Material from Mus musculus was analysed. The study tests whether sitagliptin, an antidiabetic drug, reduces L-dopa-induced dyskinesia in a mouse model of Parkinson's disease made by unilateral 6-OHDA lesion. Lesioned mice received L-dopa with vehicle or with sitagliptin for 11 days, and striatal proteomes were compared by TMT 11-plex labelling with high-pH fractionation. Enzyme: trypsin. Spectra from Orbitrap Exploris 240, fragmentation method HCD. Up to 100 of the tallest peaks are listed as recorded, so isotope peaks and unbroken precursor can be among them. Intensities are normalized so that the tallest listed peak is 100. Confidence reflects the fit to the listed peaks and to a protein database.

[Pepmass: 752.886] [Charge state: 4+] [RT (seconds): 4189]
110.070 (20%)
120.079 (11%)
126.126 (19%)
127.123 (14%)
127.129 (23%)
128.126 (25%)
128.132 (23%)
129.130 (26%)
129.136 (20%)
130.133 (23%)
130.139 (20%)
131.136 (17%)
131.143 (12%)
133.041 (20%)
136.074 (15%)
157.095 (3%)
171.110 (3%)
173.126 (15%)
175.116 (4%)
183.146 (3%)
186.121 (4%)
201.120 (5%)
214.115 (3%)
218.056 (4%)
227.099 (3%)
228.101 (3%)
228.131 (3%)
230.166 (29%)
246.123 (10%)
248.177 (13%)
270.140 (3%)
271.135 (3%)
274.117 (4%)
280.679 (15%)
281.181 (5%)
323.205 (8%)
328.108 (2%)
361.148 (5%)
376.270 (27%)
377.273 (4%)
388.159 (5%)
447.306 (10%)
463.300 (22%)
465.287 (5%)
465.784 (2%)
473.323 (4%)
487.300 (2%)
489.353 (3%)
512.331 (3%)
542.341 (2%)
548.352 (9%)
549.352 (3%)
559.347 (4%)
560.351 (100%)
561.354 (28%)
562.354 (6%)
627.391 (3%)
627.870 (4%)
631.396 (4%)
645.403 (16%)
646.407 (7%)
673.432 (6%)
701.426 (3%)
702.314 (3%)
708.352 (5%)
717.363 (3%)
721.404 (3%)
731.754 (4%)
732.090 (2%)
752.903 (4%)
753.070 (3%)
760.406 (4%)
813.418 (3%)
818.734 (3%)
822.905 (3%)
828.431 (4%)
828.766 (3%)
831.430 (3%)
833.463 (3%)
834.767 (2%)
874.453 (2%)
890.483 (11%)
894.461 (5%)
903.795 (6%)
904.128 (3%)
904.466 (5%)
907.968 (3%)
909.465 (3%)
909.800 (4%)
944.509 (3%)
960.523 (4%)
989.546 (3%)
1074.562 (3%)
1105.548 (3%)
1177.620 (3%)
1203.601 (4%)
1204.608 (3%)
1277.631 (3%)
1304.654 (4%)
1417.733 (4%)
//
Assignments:
- y1 +K[TMT6plex], 376.270
- y2 +S, 463.300
- y3 +P, 560.351
- y3++, 280.679
- y4 +I, 673.432
- y5 +C[Carbamidomethyl], 833.463
- y6 +G, 890.483
- y7 +V, 989.546
- b2 +TV, 201.120
- b3 +C[Carbamidomethyl], 361.148
- b6 +IEK[TMT6plex], 960.523
- b7 +N, 1074.562
- b8 +E, 1203.601
- b9 +T, 1304.654
- b10 +L, 1417.733
- y3-H2O, 542.341
- y15-H2O++, 894.461
- a2, 173.126
- LGG internal, 228.131
- NVG internal, 271.135
- C[Carbamidomethyl]LN internal, 388.159
- C[Carbamidomethyl]IEK[TMT6plex] internal, 760.406
- immonium C(cam), 133.041
- whole tag, 230.166
- reporter, 126.126
- reporter, 127.123
- reporter, 127.129
- reporter, 128.126
- reporter, 128.132
- reporter, 129.130
- reporter, 129.136
- reporter, 130.133
- reporter, 130.139
- reporter, 131.136
- reporter, 131.143
- y3++ 13C, 281.181
- y1 13C, 377.273
- y3 13C, 561.354
- y3 13C2, 562.354
- b8 13C, 1204.608
Proposed sequence: TVC[Carbamidomethyl]IEK[TMT6plex]NETLGGTC[Carbamidomethyl]LNVGC[Carbamidomethyl]IPSK[TMT6plex]
Est. probability: 99%
PTMs: carbamidomethylation on C3, a TMT 6/10/11-plex tag on K6, carbamidomethylation on C14, carbamidomethylation on C19 and a TMT 6/10/11-plex tag on K23
Molecular formula: C121[13C]8H220N32[15N]2O41S3
Explained intensity: 67%
Source protein: Dihydrolipoyl dehydrogenase, mitochondrial (Dld, O08749)
Residues: 67-89
Species: Mus musculus
Observed mass: 3007.515 Da
Residues whose order the peaks leave open: T1-V2, I4-K6, G11-N16